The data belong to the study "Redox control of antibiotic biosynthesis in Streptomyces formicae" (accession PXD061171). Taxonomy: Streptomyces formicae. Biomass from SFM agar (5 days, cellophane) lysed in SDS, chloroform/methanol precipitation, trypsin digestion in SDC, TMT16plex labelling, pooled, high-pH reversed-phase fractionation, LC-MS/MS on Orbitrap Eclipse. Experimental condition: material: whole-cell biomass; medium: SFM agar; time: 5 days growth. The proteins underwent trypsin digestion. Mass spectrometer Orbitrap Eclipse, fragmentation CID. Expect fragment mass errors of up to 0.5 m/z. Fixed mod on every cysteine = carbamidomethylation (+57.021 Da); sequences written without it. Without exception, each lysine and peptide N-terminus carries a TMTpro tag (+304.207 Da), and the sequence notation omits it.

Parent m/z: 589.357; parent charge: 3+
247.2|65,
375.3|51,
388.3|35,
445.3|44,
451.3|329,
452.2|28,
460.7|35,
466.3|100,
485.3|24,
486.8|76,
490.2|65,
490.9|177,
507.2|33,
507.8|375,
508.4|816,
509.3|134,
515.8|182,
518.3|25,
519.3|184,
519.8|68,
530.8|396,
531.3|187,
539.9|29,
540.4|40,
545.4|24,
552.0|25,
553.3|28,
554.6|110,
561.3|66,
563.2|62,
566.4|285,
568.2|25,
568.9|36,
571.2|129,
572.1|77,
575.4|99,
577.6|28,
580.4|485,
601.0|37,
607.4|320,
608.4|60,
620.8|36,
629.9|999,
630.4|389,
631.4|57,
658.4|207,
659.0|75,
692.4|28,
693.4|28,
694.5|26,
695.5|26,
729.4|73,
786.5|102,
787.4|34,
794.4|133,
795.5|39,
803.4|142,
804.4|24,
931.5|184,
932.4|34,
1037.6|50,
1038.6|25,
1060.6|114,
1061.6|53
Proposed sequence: IVEIDGEVVGK
Confidence in the match: almost certain, 98%
Molecular formula: C67[13C]14H138N14[15N]4O24; Bond coverage: 5 of 10; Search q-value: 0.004; Species: Streptomyces formicae; Measured neutral mass: 1765.049 Da; Order not fixed by the main ion series: I1-G6
Peak identities: 629.9 (b9++), 508.4 (y2), 580.4 (b8++), 530.8 (b7++), 451.3 (y1), 607.4 (y3), 658.4 (b10++), 931.5 (b6), 509.3 (y2 isotope), 571.2 (b8-H2O++), 1060.6 (b7), 466.3 (b6++), 608.4 (y3 isotope), 1061.6 (b7 isotope), 932.4 (b6 isotope), 452.2 (y1 isotope)